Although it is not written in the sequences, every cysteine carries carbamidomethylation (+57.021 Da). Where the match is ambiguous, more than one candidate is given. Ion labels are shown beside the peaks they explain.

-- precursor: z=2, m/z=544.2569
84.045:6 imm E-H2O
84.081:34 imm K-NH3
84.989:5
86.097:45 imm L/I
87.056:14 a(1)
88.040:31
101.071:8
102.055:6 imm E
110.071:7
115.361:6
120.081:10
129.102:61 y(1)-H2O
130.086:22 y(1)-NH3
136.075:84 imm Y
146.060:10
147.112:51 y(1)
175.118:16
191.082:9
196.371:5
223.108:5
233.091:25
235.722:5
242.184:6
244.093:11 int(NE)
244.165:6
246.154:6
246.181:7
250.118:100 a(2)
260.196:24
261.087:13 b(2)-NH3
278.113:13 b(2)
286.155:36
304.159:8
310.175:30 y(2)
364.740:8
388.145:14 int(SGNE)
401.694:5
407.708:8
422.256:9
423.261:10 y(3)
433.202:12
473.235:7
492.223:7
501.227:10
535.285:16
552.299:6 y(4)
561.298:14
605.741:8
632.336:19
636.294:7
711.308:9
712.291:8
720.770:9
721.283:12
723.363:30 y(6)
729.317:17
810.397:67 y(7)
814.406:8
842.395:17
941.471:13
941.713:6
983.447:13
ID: NYSGNEIYK [99%]
Chemical formula: C48H70N12O17
Monoisotopic mass: 1086.4982 Da
Error: +1.0 ppm
Explained intensity: 57%
Cleavages seen: 6 of 8
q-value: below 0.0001
Protein match: non-reducing end alpha-L-arabinofuranosidase (BATR1942_12015, A0ABM5LZJ5)
Species: Bacillus atrophaeus
Precursor neutral mass: 1086.499 Da

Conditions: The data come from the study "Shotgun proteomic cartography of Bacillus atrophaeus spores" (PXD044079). Source species: Bacillus atrophaeus ATCC 9372. The sample: strain: ATCC 9372; material: spores; extract: SDS-PAGE single band, trypsin digest. The protease here was trypsin. Which instrument? Q Exactive HF.